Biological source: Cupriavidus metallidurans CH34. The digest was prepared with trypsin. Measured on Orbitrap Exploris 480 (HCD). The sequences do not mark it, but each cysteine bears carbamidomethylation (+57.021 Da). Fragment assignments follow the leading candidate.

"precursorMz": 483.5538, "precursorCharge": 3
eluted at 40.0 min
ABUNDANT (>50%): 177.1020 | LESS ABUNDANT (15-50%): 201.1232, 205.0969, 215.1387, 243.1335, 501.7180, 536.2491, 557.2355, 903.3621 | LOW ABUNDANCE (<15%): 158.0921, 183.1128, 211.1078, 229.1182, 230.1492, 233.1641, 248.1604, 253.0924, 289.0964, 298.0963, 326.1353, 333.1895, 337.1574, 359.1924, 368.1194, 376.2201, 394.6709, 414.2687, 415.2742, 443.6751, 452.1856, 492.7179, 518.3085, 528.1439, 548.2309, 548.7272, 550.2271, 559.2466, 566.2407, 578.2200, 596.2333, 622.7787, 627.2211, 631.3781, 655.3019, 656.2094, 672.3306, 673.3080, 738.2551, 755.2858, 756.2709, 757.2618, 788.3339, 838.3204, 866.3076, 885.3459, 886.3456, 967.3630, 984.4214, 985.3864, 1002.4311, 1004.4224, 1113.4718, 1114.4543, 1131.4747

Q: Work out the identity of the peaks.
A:
248.1604 y2 +TK
376.2201 y3 +Q
536.2491 y4 +C
673.3080 y5 +H
337.1574 y5++
788.3339 y6 +D
394.6709 y6++
903.3621 y7 +D
452.1856 y7++
1002.4311 y8 +V
501.7180 y8++
1131.4747 y9 +E
566.2407 y9++
622.7787 y10++ +I
205.0969 b2 +GF
230.1492 y2-H2O
359.1924 y3-NH3
655.3019 y5-H2O
885.3459 y7-H2O
443.6751 y7-NH3++
984.4214 y8-H2O
492.7179 y8-H2O++
1113.4718 y9-H2O
1114.4543 y9-NH3
557.2355 y9-H2O++
177.1020 a2
201.1232 int(EV-CO)
211.1078 int(EV-H2O)
215.1387 int(IE-CO)
229.1182 int(EV)
243.1335 int(IE)
253.0924 int(DH)
289.0964 int(CQ)
298.0963 int(HC)
368.1194 int(DDH)
886.3456 y7-H2O 13C

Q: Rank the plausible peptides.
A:
#1 GFIEVDDHCQTK, probability 0.99